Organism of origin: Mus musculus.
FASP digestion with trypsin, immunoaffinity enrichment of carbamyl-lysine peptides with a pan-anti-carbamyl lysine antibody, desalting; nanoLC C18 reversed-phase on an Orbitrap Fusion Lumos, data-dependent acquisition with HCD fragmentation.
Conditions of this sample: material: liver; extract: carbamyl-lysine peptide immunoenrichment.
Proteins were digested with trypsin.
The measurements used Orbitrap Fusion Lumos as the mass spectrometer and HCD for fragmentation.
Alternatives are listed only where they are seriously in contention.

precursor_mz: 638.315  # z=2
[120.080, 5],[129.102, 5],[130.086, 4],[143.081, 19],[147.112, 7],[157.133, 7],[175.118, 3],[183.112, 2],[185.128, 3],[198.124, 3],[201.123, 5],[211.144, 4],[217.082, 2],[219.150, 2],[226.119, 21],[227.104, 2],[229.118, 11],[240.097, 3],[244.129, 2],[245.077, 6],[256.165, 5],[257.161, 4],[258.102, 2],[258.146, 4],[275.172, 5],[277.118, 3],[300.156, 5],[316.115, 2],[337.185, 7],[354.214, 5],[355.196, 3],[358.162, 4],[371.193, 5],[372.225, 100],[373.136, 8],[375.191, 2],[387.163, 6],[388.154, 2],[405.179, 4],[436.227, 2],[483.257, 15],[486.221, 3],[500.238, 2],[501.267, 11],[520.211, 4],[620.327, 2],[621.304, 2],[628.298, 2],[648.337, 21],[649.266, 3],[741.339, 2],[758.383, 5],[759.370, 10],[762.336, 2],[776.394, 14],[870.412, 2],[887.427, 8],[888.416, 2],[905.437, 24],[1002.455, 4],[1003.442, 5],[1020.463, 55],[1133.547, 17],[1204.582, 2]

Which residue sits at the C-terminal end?
K, that is, lysine.

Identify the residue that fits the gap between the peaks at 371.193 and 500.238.
The step is 129.045; glutamate (E) has residue mass 129.043 and matches it.

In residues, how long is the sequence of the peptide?
Peptide length = 11 residues.

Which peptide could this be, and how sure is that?
AALDEQFEPQK [confident, 99%]

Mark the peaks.
immonium F = 120.080 | y1-H2O = 129.102 | y1-NH3 = 130.086 | b2 = 143.081 | y1 = 147.112 | internal AL-CO = 157.133 | internal AL = 185.128 | internal PQ-CO = 198.124 | internal LD-CO = 201.123 | internal DE-CO = 217.082 | internal PQ = 226.119 | internal EP = 227.104 | internal LD = 229.118 | internal DE = 245.077 | b3 = 256.165 | y2-H2O = 257.161 | y2-NH3 = 258.146 | y2 = 275.172 | internal FE = 277.118 | internal ALD = 300.156 | y3-H2O = 354.214 | y3-NH3 = 355.196 | internal LDE = 358.162 | b4 = 371.193 | y3 = 372.225 | internal DEQ = 373.136 | internal EQF = 405.179 | y4-H2O = 483.257 | internal LDEQ = 486.221 | b5 = 500.238 | y4 = 501.267 | b6 = 628.298 | y5 = 648.337 | y6-H2O = 758.383 | y6-NH3 = 759.370 | y6 = 776.394 | y7-H2O = 887.427 | y7-NH3 = 888.416 | y7 = 905.437 | y8-H2O = 1002.455 | y8-NH3 = 1003.442 | y8 = 1020.463 | y9 = 1133.547 | y10 = 1204.582

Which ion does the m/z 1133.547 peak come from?
The ion observed at m/z 1133.547 is y9. It represents the last 9 residues (LDEQFEPQK), charge 1+.